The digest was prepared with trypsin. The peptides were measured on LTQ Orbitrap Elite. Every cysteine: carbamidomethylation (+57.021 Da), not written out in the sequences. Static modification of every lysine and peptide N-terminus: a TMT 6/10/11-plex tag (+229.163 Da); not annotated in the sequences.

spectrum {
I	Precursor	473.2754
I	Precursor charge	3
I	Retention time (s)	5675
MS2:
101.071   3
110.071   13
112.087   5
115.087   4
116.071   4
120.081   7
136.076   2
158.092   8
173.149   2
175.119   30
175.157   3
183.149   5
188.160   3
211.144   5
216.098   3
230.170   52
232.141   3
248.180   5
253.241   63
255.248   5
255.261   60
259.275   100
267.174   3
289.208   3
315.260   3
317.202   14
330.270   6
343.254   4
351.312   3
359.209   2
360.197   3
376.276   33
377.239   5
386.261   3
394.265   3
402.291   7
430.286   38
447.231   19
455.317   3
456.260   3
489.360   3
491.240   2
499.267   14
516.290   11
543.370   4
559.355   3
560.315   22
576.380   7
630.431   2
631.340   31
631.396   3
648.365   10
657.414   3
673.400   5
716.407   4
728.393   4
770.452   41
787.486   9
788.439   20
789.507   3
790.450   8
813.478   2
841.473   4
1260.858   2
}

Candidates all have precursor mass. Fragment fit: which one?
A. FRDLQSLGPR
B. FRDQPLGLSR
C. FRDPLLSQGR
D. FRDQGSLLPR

Candidate C. Ion types: b and y; matched: 5 for A, 5 for B, 10 for C and 5 for D.

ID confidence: very strong
Labelled peaks: 101.07 is imm. Q, 112.09 is imm. R-NH3, 120.08 is imm. F, 158.09 is y1-NH3, 175.12 is y1, 230.17 is whole tag, 232.14 is y2, 267.17 is b2^2+, 360.20 is y3, 377.24 is b1, 447.23 is y4, 560.32 is y5, 631.34 is b3-NH3, 648.37 is b3, 673.40 is y6, 728.39 is b4-NH3, 770.45 is y7, 841.47 is b5-NH3